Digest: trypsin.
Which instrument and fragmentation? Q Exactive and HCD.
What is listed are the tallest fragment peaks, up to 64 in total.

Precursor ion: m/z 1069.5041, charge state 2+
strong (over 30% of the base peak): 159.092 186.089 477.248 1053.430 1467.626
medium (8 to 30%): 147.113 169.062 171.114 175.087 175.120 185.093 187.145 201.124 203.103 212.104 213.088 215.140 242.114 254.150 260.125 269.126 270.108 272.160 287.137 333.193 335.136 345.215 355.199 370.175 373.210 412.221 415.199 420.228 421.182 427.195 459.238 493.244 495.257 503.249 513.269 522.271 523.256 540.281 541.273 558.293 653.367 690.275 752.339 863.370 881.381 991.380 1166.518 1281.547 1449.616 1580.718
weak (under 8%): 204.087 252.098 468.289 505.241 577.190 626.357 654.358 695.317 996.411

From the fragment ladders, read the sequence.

At charge 2+, a precursor m/z of 1069.5041 gives a neutral mass of 2136.994 Da.

y series (read from the C-terminus; start 19.018, water plus a proton):
y1 147.113: +128.095 = K
y2 333.193: +186.080 = W
y3 420.228: +87.035 = S
y4 477.248: +57.020 = G
y 695.317: +218.069 = a gap consistent with A + M(+15.99), or M + S
y 752.339: +57.022 = G
y 881.381: +129.042 = E
y 996.411: +115.030 = D
y 1053.430: +57.019 = G
y 1166.518: +113.088 = L/I
y 1281.547: +115.029 = D
y 1467.626: +186.079 = W
y 1580.718: +113.092 = L/I
How far from the last y ion to MH+? 557.28 = a gap of unknown composition

Start at 1.007 (a proton) and follow the b series from the N-terminus:
b2 186.089: +185.082 = a gap consistent with A + N, or G + Q
b3 287.137: +101.048 = T
b 558.293: +271.156 = a gap of unknown composition

Combined: [gap 185.082]T[gap 271.156]LWDLGDEG[gap 218.069]GSWK. These steps give only the mass of each gap. L stands for leucine or isoleucine, which have the same mass.

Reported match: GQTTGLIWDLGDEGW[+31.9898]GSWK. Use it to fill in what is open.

Gap 185.082 -> GQ (185.080)
Gap 271.156 -> TGL (271.153)
Gap 218.069 -> W[+31.9898] (218.069)
Peptide mass: 2136.975 Da (calculated).

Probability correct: 90%
Fragment assignments: {"147.113": "y1", "159.092": "immonium W", "169.062": "b2-NH3", "171.114": "GL internal", "185.093": "TT-H2O internal", "186.089": "b2", "203.103": "TT internal", "242.114": "TTG-H2O internal", "254.150": "TGL-H2O internal", "260.125": "TTG internal", "269.126": "b3-H2O", "270.108": "b3-NH3", "272.160": "TGL internal", "287.137": "b3", "333.193": "y2", "370.175": "b4-H2O", "373.210": "TTGL internal", "415.199": "IWD internal", "420.228": "y3", "427.195": "b5-H2O", "459.238": "y4-H2O", "477.248": "y4", "540.281": "b6-H2O", "558.293": "b6", "653.367": "b7-H2O", "695.317": "y5", "752.339": "y6", "863.370": "y7-H2O", "881.381": "y7", "996.411": "y8", "1053.430": "y9", "1166.518": "y10", "1281.547": "y11", "1449.616": "y12-H2O", "1467.626": "y12", "1580.718": "y13"}